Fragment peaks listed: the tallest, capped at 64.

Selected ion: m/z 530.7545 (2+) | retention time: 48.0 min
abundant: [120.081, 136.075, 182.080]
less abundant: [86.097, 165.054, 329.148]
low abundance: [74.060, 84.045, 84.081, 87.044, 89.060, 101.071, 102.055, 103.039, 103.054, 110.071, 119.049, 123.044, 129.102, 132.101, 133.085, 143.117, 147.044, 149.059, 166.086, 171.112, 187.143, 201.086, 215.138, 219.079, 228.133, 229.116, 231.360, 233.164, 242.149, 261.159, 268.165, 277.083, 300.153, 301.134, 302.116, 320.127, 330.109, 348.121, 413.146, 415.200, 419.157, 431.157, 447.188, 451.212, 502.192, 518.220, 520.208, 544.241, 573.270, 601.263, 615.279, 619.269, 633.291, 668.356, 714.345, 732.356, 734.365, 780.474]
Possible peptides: {"VAEM(+15.99)ATLFY": 0.99}
Formula: C49H73N9O15S | Monoisotopic mass: 1059.4947 Da | Precursor mass error: -0.2 ppm | Intensity explained: 76% | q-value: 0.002 | Protein: Peroxisomal N(1)-acetyl-spermine/spermidine oxidase (PAOX, Q6QHF9) | Protein positions: 127-135 | Precursor neutral mass: 1059.494 Da | Stretches of unproven order: V1-A2
What each peak is: Imm-T at 74.06, Imm-E-H2O at 84.05, Imm-L/I at 86.10, Imm-E at 102.06, Imm-F at 120.08, Imm-Y at 136.08, a(2) at 143.12, b(2) at 171.11, y(1) at 182.08, internal TL-CO at 187.14, internal AE at 201.09, internal TL at 215.14, internal M(+15.99)A at 219.08, internal LF-CO at 233.16, internal LF at 261.16, internal EM(+15.99) at 277.08, b(3) at 300.15, internal M(+15.99)AT-H2O at 302.12, internal M(+15.99)AT at 320.13, y(2) at 329.15, internal AEM(+15.99)-H2O at 330.11, internal AEM(+15.99) at 348.12, internal AEM(+15.99)A at 419.16, b(4) at 447.19, b(5) at 518.22, b(6)-H2O at 601.26, b(6) at 619.27, b(7)-CH4SO at 668.36, b(7)-H2O at 714.35, b(7) at 732.36

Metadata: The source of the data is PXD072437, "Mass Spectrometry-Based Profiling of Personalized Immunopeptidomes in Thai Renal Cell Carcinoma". Species sampled: Homo sapiens. Immunopeptidomes of renal cell carcinoma tumours from 13 patients were profiled to find tumour-specific HLA class I ligands and neoantigens. Patient exome sequencing gave personalised protein databases. Peptides were identified by database search and de novo sequencing, and each tumour's peptides were fractionated and run as a fraction series. Sample conditions: material: kidney tumour tissue; clinical group: renal cell carcinoma; extract: HLA class I immunopeptides (W6/32 immunoprecipitation); fraction: 7. The workflow contained no protease digestion step. Data acquired on Q Exactive HF.